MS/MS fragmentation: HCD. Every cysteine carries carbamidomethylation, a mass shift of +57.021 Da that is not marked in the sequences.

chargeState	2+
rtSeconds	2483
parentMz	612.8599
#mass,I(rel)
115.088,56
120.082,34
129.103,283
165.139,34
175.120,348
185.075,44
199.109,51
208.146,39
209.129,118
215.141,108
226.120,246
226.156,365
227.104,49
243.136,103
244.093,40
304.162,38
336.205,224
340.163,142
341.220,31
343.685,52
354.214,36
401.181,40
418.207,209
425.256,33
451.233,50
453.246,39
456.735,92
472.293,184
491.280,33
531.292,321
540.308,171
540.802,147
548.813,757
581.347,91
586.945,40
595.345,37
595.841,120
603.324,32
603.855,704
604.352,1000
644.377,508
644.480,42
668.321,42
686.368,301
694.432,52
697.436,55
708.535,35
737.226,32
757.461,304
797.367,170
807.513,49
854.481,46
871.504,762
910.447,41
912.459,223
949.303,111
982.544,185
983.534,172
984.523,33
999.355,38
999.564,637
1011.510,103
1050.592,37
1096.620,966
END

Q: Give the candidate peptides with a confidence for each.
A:
#1 KPQNLLINER 99%

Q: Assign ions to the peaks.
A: 175.12 is y1+ | 208.15 is b2-H2O+ | 209.13 is b2-NH3+ | 226.12 is internal-PQ | 226.16 is b2+ | 244.09 is internal-NE | 304.16 is y2+ | 336.21 is b3-H2O+ | 340.16 is internal-PQN | 341.22 is internal-NLL | 354.21 is b3+ | 401.18 is y3-NH3+ | 418.21 is y3+ | 451.23 is b4-NH3+ | 453.25 is internal-PQNL | 491.28 is y8-H2O++ | 531.29 is y4+ | 548.81 is y9++ | 581.35 is b5+ | 603.86 is prec-H2O++ | 604.35 is prec-NH3++ | 644.38 is y5+ | 694.43 is b6+ | 757.46 is y6+ | 807.51 is b7+ | 854.48 is y7-NH3+ | 871.50 is y7+ | 982.54 is y8-NH3+ | 999.56 is y8+ | 1050.59 is b9+ | 1096.62 is y9+

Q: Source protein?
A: Cyclin-dependent kinase 18 (CDK18, Q07002), residues 267 to 276 (other genes whose proteins hold it: 1).

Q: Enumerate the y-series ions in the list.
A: y1, y2, y3, y4, y5, y6, y7, y8 and y9.

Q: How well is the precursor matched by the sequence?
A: m/z (calc) = 612.8566; error = +5.4 ppm.